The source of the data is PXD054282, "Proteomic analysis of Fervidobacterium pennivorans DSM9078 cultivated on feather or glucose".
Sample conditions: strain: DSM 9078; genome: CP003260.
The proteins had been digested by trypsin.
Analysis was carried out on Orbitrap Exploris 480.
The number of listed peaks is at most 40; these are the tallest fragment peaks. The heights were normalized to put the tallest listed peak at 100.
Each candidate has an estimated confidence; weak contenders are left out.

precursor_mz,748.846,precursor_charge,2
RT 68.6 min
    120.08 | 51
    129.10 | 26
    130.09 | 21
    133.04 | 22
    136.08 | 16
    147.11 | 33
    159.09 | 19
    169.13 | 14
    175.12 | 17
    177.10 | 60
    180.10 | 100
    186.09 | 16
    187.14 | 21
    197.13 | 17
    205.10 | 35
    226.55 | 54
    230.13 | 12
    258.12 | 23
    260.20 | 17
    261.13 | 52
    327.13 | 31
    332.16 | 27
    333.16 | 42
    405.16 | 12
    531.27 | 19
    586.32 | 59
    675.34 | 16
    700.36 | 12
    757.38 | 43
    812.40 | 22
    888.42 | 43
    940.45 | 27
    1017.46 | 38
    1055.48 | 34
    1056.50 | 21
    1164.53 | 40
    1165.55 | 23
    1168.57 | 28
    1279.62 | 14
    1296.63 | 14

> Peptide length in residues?
Number of residues: 13.

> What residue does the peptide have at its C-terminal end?
Lysine, K.

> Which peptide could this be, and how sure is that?
GFQFEMGNPNDIK
Match probability: 0.99

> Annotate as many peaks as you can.
- imm F, 120.08
- y1-H2O, 129.10
- y1-NH3, 130.09
- y1, 147.11
- a2, 177.10
- b2, 205.10
- y2, 260.20
- int(PND), 327.13
- b3, 333.16
- y5, 586.32
- y6, 700.36
- y7, 757.38
- y8, 888.42
- y9, 1017.46
- y10, 1164.53

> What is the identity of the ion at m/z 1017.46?
m/z 1017.46 = y9; the last 9 residues (EMGNPNDIK), charge 1+.

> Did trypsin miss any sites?
It has none.

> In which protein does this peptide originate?
Beta-glucosidase/6-phospho-beta-glucosidase/beta-galactosidase (Ferpe_1843, H9UEF1), residues 14 to 26.